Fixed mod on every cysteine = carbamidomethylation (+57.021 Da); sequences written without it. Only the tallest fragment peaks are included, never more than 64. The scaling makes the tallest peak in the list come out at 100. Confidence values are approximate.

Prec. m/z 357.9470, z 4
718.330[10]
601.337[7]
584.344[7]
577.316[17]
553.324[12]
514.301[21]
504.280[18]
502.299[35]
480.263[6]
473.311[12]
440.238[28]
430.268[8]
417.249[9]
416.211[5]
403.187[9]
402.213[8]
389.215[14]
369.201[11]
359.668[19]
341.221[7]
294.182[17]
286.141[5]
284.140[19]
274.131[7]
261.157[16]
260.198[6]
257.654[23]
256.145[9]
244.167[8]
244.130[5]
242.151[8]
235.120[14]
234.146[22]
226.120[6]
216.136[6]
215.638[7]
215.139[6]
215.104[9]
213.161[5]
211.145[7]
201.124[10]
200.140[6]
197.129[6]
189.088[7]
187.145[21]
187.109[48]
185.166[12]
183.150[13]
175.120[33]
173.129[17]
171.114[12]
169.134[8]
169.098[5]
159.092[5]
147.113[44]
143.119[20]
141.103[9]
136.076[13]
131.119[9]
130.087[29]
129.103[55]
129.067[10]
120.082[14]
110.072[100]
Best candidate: NLHTHDIPAPVSK (confidence 0.90)
PTMs: none | Molecular formula: C63H101N19O19 | Precursor error: +4.7 ppm | Bond coverage: 5 of 12 | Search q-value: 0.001 | Protein: Dolichyl-phosphate-mannose--protein mannosyltransferase 2 (PMT2, Q5ADM9) | Protein positions: 431-443
Peak identities:
718.330[10] <b6>
601.337[7] <?>
584.344[7] <?>
577.316[17] <?>
553.324[12] <?>
514.301[21] <?>
504.280[18] <?>
502.299[35] <?>
480.263[6] <?>
473.311[12] <?>
440.238[28] <?>
430.268[8] <y4>
417.249[9] <?>
416.211[5] <b7^2>
403.187[9] <?>
402.213[8] <?>
389.215[14] <?>
369.201[11] <?>
359.668[19] <b6^2>
341.221[7] <?>
294.182[17] <?>
286.141[5] <?>
284.140[19] <?>
274.131[7] <?>
261.157[16] <?>
260.198[6] <?>
257.654[23] <?>
256.145[9] <?>
244.167[8] <?>
244.130[5] <?>
242.151[8] <y5-H2O^2>
235.120[14] <?>
234.146[22] <y2>
226.120[6] <?>
216.136[6] <y2-H2O>
215.638[7] <y4^2>
215.139[6] <?>
215.104[9] <?>
213.161[5] <?>
211.145[7] <?>
201.124[10] <?>
200.140[6] <a2>
197.129[6] <?>
189.088[7] <?>
187.145[21] <?>
187.109[48] <?>
185.166[12] <?>
183.150[13] <?>
175.120[33] <?>
173.129[17] <?>
171.114[12] <?>
169.134[8] <?>
169.098[5] <?>
159.092[5] <?>
147.113[44] <y1>
143.119[20] <?>
141.103[9] <?>
136.076[13] <?>
131.119[9] <?>
130.087[29] <y1-NH3>
129.103[55] <y1-H2O>
129.067[10] <?>
120.082[14] <?>
110.072[100] <imm H>

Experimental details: This sample is of Candida albicans origin. The sample: material: isolated mitochondria; extract: FASP trypsin digest. The digesting enzyme was trypsin. The measurements used LTQ Orbitrap Elite as the mass spectrometer and HCD for fragmentation.